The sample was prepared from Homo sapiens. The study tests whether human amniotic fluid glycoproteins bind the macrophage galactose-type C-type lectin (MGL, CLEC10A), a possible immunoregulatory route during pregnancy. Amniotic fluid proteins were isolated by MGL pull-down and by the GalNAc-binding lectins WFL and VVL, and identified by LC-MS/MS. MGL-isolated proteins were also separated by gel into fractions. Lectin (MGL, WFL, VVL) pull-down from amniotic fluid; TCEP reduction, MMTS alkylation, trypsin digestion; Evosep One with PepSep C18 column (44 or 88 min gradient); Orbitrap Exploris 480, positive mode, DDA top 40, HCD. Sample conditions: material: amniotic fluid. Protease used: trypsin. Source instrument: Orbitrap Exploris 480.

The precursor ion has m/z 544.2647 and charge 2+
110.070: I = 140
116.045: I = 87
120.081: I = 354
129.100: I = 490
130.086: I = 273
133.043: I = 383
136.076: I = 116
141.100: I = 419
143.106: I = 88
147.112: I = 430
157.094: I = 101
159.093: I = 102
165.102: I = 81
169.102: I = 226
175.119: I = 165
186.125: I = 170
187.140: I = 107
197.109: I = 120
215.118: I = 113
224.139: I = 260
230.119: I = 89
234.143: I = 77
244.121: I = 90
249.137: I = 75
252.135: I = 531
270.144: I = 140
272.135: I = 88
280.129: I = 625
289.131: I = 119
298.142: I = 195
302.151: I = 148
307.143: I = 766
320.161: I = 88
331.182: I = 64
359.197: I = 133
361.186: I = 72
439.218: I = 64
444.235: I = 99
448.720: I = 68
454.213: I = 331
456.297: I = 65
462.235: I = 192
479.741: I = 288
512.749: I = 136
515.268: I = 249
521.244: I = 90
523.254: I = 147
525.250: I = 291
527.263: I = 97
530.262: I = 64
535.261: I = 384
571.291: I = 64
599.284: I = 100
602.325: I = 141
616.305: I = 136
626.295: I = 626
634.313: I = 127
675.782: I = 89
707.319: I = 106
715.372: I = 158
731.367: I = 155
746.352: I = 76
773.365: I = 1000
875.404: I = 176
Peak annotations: 773.37 -> y6 | 307.14 -> y2 | 626.30 -> y5 | 129.10 -> y1-18 | 147.11 -> y1 | 535.26 -> p-18^2 | 133.04 -> imm(C(cam)) | 120.08 -> imm(F) | 454.21 -> y3 | 525.25 -> y4 | 479.74 -> y7^2 | 130.09 -> y1-17 | 298.14 -> b2-17 | 462.24 -> b3 | 302.15 -> internal FTA-18 | 616.31 -> b5-18 | 634.31 -> b5 | 289.13 -> y2-18 | 320.16 -> internal FTA
Interpretation: EK[Carbamidomethyl]FTAFC[Carbamidomethyl]K, 65% or [Carbamidomethyl]-EKFTAFC[Carbamidomethyl]K, 10%
Too few site-determining ions to place the modification firmly.
Measured neutral mass: 1086.515 Da